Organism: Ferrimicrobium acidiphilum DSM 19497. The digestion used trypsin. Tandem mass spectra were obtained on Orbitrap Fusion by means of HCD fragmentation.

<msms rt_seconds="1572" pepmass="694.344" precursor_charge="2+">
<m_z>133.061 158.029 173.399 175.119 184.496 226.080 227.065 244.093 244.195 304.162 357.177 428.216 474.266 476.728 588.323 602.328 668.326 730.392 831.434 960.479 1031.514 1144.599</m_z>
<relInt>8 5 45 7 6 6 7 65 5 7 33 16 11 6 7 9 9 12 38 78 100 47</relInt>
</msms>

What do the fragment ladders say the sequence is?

In neutral form, the 2+ precursor at m/z 694.344 has a mass of 1386.673 Da.

y series, reading in from the C-terminus, initial value water plus a proton (19.018):
y1 175.119: +156.101 = R
y2 304.162: +129.043 = E
y4 474.266: +170.104 = a gap consistent with A + V, or G + L/I
y5 602.328: +128.062 = Q
y6 730.392: +128.064 = Q
y7 831.434: +101.042 = T
y8 960.479: +129.045 = E
y9 1031.514: +71.035 = A
y10 1144.599: +113.085 = L/I
Final y -> MH+: 243.08 = a gap consistent with D + Q, or E + N, or G + W

From the N-terminus, the b series, with one proton (1.007) as its origin:
b2 244.093: +243.086 = a gap consistent with D + Q, or E + N, or G + W
b3 357.177: +113.084 = L/I
b4 428.216: +71.039 = A

Result: <243.086>LAETQQ<170.104>ER, incomplete where a mass is shown. Leu and Ile weigh the same, so both are written L.

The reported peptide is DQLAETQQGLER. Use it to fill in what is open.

243.086 Da is DQ, whose residues add up to 243.086.
170.104 Da is GL, whose residues add up to 170.106.
Calculated mass 1386.674 Da; observed 1386.673 Da.

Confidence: almost certain, 99%
Fragment assignments: 175.119 y1; 226.080 b2-18; 227.065 b2-17; 244.093 b2; 304.162 y2; 357.177 b3; 428.216 b4; 474.266 y4; 602.328 y5; 730.392 y6; 831.434 y7; 960.479 y8; 1031.514 y9; 1144.599 y10